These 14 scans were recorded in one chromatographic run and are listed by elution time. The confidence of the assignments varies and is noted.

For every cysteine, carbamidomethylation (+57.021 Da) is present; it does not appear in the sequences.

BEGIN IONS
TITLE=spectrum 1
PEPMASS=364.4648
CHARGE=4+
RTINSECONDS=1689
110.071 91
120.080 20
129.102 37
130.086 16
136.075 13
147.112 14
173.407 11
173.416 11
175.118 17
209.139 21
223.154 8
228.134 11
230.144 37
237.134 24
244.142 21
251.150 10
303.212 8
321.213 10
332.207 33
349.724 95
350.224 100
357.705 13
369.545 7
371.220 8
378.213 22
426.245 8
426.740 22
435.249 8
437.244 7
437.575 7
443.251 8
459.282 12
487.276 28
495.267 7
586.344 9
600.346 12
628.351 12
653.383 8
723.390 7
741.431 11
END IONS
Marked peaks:
147.112 y1 +K
628.351 y5
741.431 y6 +L
371.220 y6^2+
435.249 y7^2+ +Q
237.134 b2 +HV
487.276 b4 +LH
244.142 b4^2+
586.344 b5 +V
357.705 b6^2+ +Q
129.102 y1-H2O
130.086 y1-NH3
426.740 y7-NH3^2+
332.207 b3-H2O
209.139 a2
459.282 a4
223.154 internal-LH-CO
228.134 internal-VQ
251.150 internal-LH
110.071 Imm-H
Rank 1: HVLHVQLNRPNK
Certainty: 0.99
PTMs: none
Chemical formula: C64H107N23O16
Monoisotopic mass: 1453.8266 Da
Backbone bonds with an ion: 6 of 11
Species: Homo sapiens

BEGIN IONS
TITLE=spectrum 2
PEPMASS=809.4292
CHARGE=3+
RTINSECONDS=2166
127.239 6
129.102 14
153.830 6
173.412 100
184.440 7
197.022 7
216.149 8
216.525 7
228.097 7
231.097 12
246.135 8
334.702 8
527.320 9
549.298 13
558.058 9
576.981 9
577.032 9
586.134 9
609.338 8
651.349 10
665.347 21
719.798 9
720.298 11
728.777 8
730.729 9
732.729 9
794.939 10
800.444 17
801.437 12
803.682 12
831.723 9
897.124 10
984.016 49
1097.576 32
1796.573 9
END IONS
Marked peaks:
527.320 y5
1097.576 y10
549.298 y10^2+
984.016 y18^2+
732.729 y20^3+ +TK
231.097 b2 +TE
665.347 b12^2+
129.102 y1-H2O
Rank 1: TETKPSVTEKEVPSKEEPSPVK
Certainty: 0.60
Alternative assignments: anything else 0.40

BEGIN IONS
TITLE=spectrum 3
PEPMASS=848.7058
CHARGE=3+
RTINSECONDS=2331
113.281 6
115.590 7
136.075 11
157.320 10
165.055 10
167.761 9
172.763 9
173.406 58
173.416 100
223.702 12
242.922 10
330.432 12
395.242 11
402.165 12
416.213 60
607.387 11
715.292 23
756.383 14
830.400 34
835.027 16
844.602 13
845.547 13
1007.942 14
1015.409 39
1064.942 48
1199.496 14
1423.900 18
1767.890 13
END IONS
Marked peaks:
416.213 y4
1007.942 y19^2+
715.292 b12^2+
1015.409 b18^2+
1064.942 b19^2+ +V
1199.496 b22^2+ +PGD
Rank 1: REEDEPEERSGDETPGSEVPGDK
Certainty: 0.60
Alternative assignments: anything else 0.40

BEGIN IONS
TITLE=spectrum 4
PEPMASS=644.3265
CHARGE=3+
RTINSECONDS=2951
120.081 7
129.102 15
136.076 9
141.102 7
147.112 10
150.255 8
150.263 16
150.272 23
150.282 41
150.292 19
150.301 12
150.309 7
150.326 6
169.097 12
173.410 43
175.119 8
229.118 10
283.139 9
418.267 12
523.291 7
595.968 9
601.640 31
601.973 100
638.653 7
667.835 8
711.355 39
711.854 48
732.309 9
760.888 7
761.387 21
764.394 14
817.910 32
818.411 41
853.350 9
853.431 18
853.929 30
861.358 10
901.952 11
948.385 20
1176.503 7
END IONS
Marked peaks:
175.119 y1 +R
523.291 y9^2+
667.835 y12^2+ +SSD
711.355 y13^2+ +S
760.888 y14^2+ +V
817.910 y15^2+ +N
853.431 y16^2+ +A
901.952 y17^2+ +P
601.640 y17^3+
638.653 precursor-NH3^3+
711.854 y13^2+ isotope
818.411 y15^2+ isotope
853.929 y16^2+ isotope
Rank 1: GAPANVSSSDLTGRQEVSR
Certainty: 0.90
PTMs: none
Chemical formula: C77H131N27O31
Monoisotopic mass: 1929.9504 Da
Backbone bonds with an ion: 8 of 18
Species: Homo sapiens

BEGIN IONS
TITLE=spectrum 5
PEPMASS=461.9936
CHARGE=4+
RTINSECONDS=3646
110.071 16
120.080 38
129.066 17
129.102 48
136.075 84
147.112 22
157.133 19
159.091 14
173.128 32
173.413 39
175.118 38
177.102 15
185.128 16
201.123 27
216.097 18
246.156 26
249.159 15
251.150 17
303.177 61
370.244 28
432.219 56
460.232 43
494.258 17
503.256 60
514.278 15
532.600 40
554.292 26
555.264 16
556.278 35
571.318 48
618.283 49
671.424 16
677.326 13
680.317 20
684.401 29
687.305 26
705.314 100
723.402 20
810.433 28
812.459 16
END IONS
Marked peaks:
175.118 y1 +R
303.177 y2 +Q
432.219 y3 +E
503.256 y4 +A
618.283 y5 +D
705.314 y6 +S
370.244 b3 +KQI
571.318 b5 +SN
684.401 b6 +L
812.459 b7 +Q
514.278 b9^2+ +QS
687.305 y6-H2O
120.080 b2-H2O^2+
554.292 b5-NH3
173.128 internal-IS-CO
201.123 internal-IS
216.097 internal-QS
Rank 1: KQISNLQQSISDAEQR
Certainty: 0.99
PTMs: none
Chemical formula: C75H129N25O29
Monoisotopic mass: 1843.9388 Da
Backbone bonds with an ion: 11 of 15
Species: Homo sapiens

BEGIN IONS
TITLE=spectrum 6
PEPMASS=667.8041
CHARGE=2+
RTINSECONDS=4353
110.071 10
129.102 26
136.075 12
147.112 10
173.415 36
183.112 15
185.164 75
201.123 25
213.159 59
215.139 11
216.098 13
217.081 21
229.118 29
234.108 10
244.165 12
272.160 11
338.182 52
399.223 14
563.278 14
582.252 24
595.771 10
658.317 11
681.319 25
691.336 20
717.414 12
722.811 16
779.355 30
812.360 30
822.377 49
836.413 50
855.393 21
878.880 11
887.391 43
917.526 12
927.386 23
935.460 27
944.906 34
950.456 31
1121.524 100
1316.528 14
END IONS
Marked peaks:
234.108 y2 +NT
213.159 b2 +VL
216.098 y2-H2O
217.081 y2-NH3
185.164 a2
Rank 1: VLIEDTDDEANT
Certainty: 0.60
Alternative assignments: anything else 0.40
Probable co-eluting peptide: LDSELKNM(ox)QDMVEDYR, charge 3, m/z 667.97; its peaks: b2 229.118, y2 338.182, y4 582.252, y5 681.319, y6 812.360, y7 927.386, y10 1316.528

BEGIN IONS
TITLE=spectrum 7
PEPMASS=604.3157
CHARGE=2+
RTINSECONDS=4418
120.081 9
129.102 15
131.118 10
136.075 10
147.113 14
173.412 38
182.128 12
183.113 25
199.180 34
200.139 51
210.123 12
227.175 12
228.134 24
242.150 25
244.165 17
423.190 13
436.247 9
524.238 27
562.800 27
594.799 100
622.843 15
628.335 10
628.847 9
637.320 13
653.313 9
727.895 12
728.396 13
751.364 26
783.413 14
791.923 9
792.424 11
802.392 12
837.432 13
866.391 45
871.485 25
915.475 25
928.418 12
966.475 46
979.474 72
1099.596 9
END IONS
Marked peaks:
147.113 y1 +K
653.313 y5
837.432 y7 +AL
966.475 y8 +E
242.150 b2 +LQ
129.102 y1-H2O
120.081 Imm-F
Rank 1: LQEALEFETK
Certainty: 0.90
PTMs: none
Chemical formula: C54H86N12O19
Monoisotopic mass: 1206.6132 Da
Backbone bonds with an ion: 4 of 9
Species: Homo sapiens

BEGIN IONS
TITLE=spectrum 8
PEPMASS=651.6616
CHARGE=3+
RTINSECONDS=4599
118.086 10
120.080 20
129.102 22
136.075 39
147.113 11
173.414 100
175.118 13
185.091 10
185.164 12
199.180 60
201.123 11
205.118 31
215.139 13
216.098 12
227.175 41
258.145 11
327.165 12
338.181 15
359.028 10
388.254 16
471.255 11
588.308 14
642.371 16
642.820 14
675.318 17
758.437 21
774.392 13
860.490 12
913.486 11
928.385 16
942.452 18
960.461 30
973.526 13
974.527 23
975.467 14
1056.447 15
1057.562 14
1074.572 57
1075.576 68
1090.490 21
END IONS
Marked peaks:
118.086 y1 +V
205.118 y2 +S
258.145 b2 +KE
471.255 b4 +NV
960.461 b9
942.452 b9-H2O
Rank 1: KENVATTDTLESTTVGTSV
Certainty: 0.90
PTMs: none
Chemical formula: C80H137N21O35
Monoisotopic mass: 1951.9586 Da
Backbone bonds with an ion: 5 of 18
Species: Homo sapiens

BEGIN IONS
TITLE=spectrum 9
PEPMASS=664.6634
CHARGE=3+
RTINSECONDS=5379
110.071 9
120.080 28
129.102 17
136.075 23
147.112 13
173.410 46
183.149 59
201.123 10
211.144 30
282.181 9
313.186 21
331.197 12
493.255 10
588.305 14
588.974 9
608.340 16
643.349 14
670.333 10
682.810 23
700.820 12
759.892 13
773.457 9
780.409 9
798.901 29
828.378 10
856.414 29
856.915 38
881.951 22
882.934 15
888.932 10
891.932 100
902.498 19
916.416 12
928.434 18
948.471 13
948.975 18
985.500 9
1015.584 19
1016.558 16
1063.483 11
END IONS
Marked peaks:
147.112 y1 +K
331.197 y3 +PS
608.340 y11^2+
759.892 y14^2+ +TSD
881.951 y16^2+ +PF
588.305 y16^3+
682.810 b12^2+
129.102 y1-H2O
313.186 y3-H2O
120.080 Imm-F
Rank 1: NDPFTSDPFTKNPSLPSK
Certainty: 0.90
PTMs: none
Chemical formula: C89H134N22O30
Monoisotopic mass: 1990.9636 Da
Backbone bonds with an ion: 6 of 17
Species: Homo sapiens

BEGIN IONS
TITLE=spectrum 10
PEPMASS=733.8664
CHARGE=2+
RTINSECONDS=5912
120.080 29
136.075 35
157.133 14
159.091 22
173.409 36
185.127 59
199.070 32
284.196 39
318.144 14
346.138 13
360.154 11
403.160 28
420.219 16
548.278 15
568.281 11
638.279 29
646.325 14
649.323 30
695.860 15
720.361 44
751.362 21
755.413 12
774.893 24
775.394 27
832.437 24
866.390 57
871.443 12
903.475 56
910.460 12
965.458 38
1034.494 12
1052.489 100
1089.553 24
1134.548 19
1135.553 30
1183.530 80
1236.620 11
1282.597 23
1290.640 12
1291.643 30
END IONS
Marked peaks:
832.437 y7
903.475 y8 +A
1089.553 y9 +W
1236.620 y10 +F
360.154 b3-H2O
120.080 Imm-F
159.091 Imm-W
Rank 1: ETFWAEQVTEVK
Certainty: 0.90
PTMs: none
Chemical formula: C67H99N15O22
Monoisotopic mass: 1465.7089 Da
Backbone bonds with an ion: 4 of 11
Species: Homo sapiens

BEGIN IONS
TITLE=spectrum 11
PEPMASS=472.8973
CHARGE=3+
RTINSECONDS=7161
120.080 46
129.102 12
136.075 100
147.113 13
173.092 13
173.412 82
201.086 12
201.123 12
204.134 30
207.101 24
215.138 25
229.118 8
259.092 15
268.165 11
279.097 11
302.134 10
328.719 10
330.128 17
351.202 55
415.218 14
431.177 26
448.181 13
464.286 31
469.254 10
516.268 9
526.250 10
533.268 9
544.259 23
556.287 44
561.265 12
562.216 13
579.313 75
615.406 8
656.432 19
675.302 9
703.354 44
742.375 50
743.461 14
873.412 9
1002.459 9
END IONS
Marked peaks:
147.113 y1 +K
204.134 y2 +G
351.202 y3 +F
464.286 y4 +I
579.313 y5 +D
742.375 y6 +Y
873.412 y7 +M
1002.459 y8 +E
215.138 b2 +IT
415.218 b4 +AE
544.259 b5 +E
675.302 b6 +M
129.102 y1-H2O
268.165 b3-H2O
526.250 b5-H2O
516.268 a5
173.092 internal-TA
201.086 internal-AE
201.123 internal-DI-CO
229.118 internal-DI
259.092 internal-EE
279.097 internal-YD
302.134 internal-TAE
330.128 internal-AEE
431.177 internal-TAEE
120.080 Imm-F
136.075 Imm-Y
Rank 1: ITAEEMYDIFGK
Certainty: 0.99
PTMs: none
Chemical formula: C64H97N13O21S
Monoisotopic mass: 1415.6643 Da
Backbone bonds with an ion: 9 of 11
Species: Homo sapiens

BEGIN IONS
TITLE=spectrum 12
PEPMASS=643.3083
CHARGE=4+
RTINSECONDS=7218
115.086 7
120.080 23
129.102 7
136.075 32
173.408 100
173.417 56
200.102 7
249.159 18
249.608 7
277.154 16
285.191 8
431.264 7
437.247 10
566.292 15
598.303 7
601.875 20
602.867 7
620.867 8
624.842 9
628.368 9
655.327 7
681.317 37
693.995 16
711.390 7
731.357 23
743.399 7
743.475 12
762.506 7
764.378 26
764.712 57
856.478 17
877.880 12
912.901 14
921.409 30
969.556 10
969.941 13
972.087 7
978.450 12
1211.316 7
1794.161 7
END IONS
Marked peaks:
437.247 y3 +YVR
566.292 y4 +E
681.317 y5 +D
921.409 y15^2+
200.102 b3 +AAG
912.901 y15-NH3^2+
598.303 b7-H2O
711.390 b8-H2O
115.086 a2
136.075 Imm-Y
Rank 1: AAGLATMISTMRPDIDNMDEYVR
Certainty: 0.90
PTMs: none
Chemical formula: C107H176N30O37S3
Monoisotopic mass: 2569.1975 Da
Backbone bonds with an ion: 5 of 22
Species: Homo sapiens

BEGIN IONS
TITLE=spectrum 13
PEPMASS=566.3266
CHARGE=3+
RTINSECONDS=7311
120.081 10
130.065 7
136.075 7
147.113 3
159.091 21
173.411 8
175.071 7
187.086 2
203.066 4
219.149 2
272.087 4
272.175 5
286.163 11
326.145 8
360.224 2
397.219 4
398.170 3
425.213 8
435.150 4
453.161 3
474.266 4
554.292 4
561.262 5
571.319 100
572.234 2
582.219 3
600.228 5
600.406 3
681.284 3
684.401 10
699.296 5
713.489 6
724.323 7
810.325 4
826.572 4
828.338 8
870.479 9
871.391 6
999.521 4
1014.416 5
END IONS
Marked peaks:
147.113 y1 +K
600.406 y5
713.489 y6 +L
826.572 y7 +L
561.262 b5
724.323 b6 +Y
871.391 b7 +F
120.081 Imm-F
136.075 Imm-Y
Rank 1: RTTSDYFLLQVLLK
Certainty: 0.90
PTMs: none
Chemical formula: C79H129N19O22
Monoisotopic mass: 1695.9560 Da
Backbone bonds with an ion: 6 of 13
Species: Homo sapiens

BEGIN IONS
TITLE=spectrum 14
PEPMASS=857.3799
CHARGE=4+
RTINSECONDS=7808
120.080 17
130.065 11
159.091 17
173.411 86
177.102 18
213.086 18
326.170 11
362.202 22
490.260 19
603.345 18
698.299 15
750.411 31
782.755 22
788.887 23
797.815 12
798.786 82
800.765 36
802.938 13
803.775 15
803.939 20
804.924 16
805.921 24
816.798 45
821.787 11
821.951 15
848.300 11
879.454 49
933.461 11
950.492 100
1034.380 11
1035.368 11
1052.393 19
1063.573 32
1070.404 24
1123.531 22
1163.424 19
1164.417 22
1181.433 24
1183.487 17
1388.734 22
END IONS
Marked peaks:
362.202 y3 +SQK
490.260 y4 +Q
603.345 y5 +L
750.411 y6 +F
879.454 y7 +E
950.492 y8 +A
1063.573 y9 +I
1388.734 y12 +PDL
1123.531 y19^2+
1052.393 b9
1181.433 b10 +E
933.461 y8-NH3
848.300 b8-H2O
1034.380 b9-H2O
1035.368 b9-NH3
1163.424 b10-H2O
1164.417 b10-NH3
177.102 a2
213.086 internal-PD
326.170 internal-PDL
698.299 internal-PEENLD
120.080 Imm-F
159.091 Imm-W
Rank 1: GFSDEDNTWEPEENLDCPDLIAEFLQSQK
Certainty: 0.90
PTMs: only the fixed ones
Chemical formula: C148H216N36O56S
Monoisotopic mass: 3425.4882 Da
Backbone bonds with an ion: 10 of 28
Species: Homo sapiens

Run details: This one is from Homo sapiens. The proteins were cleaved with trypsin. Instrument: Orbitrap Fusion, HCD.